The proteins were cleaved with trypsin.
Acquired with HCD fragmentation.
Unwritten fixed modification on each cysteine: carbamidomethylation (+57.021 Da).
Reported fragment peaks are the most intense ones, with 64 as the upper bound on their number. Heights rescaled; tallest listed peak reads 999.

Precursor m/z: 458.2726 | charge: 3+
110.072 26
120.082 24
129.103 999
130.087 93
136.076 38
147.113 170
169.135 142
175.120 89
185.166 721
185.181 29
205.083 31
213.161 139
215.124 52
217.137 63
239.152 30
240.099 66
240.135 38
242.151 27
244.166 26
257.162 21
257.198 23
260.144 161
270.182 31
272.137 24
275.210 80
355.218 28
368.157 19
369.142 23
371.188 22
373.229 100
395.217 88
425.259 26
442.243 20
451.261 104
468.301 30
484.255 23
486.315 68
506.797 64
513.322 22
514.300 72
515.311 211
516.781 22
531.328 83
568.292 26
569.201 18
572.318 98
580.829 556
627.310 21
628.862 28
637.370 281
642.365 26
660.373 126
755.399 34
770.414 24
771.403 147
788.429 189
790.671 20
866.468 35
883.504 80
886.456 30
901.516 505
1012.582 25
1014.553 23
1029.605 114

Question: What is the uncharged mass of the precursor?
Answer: Applying (m/z − 1.00728) × 3 yields 1371.796 Da.

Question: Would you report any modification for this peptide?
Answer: No.

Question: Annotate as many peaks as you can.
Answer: 147.113 (y1), 275.210 (y2), 531.328 (y4), 660.373 (y5), 788.429 (y6), 901.516 (y7), 451.261 (y7++), 1029.605 (y8), 515.311 (y8++), 580.829 (y9++), 637.370 (y10++), 213.161 (b2), 129.103 (y1-H2O), 130.087 (y1-NH3), 257.198 (y2-H2O), 514.300 (y4-NH3), 642.365 (y5-H2O), 770.414 (y6-H2O), 771.403 (y6-NH3), 883.504 (y7-H2O), 1012.582 (y8-NH3), 506.797 (y8-NH3++), 572.318 (y9-NH3++), 628.862 (y10-NH3++), 185.166 (a2), 242.151 (int(LQ)), 257.162 (int(QK)), 260.144 (int(MK)), 373.229 (int(LMK)), 486.315 (int(LMKL))

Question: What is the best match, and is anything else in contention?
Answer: VLMKLQEQQKK [99%]

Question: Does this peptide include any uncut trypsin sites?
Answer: The count is 2, after K4 and K10.